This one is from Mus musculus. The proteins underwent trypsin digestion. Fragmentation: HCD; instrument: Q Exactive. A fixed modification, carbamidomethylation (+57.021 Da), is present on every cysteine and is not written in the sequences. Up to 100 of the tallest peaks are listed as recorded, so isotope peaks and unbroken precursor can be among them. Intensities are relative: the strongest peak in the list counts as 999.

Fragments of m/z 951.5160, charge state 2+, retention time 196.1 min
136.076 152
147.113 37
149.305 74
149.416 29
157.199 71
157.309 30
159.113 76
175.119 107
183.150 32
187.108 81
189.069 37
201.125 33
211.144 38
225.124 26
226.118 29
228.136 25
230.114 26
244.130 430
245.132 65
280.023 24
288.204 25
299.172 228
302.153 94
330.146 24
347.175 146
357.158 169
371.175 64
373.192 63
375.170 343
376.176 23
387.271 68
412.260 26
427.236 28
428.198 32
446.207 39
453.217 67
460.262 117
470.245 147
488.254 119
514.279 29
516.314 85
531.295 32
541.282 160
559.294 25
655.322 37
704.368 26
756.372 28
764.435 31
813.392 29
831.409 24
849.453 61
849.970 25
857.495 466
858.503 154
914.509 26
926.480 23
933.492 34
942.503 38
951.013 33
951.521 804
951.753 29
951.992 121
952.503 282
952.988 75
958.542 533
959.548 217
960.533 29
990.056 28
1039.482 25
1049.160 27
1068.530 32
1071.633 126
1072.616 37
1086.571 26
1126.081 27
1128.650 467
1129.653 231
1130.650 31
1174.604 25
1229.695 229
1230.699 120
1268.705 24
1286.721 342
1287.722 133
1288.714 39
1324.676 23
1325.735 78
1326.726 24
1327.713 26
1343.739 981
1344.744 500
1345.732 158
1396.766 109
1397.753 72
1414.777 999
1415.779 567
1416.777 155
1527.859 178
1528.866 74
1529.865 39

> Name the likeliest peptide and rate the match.
SVGMIAGGTGITPMLQ(+0.98)VIR [near certain]

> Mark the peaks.
159.11 a2, 175.12 y1, 187.11 b2, 189.07 int GM, 226.12 b3-H2O, 244.13 b3, 245.13 int MI, 288.20 y2, 299.17 int IAGG, 302.15 int GMI, 330.15 int TPM, 347.18 a4, 357.16 b4-H2O, 373.19 int GMIA, 375.17 b4, 376.18 b4+i, 387.27 y3, 460.26 a5, 470.25 b5-H2O, 488.25 b5, 516.31 y4, 531.30 a6, 541.28 b6-H2O, 559.29 b6, 655.32 b8-H2O, 756.37 b9-H2O, 764.44 y15²⁺, 813.39 b10-H2O, 831.41 b10, 849.45 y17-H2O²⁺, 857.50 y7, 858.50 y7+i, 926.48 b11-H2O, 942.50 parent-H2O²⁺, 951.52 parent²⁺, 958.54 y8, 959.55 y8+i, 1071.63 y9, 1128.65 y10, 1129.65 y10+i, 1130.65 y10+2i, 1229.70 y11, 1230.70 y11+i, 1268.71 y12-H2O, 1286.72 y12, 1287.72 y12+i, 1288.71 y12+2i, 1325.74 y13-H2O, 1343.74 y13, 1344.74 y13+i, 1396.77 y14-H2O, 1414.78 y14, 1415.78 y14+i, 1416.78 y14+2i, 1527.86 y15, 1528.87 y15+i, 1529.87 y15+2i

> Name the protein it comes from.
NADH-cytochrome b5 reductase 3 (Cyb5r3, Q9DCN2), residues 174 to 192.

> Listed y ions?
y1, y2, y3, y4, y7, y8, y9, y10, y11, y12, y13, y14 and y15.

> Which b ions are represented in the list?
b2, b3, b4, b5, b6 and b10.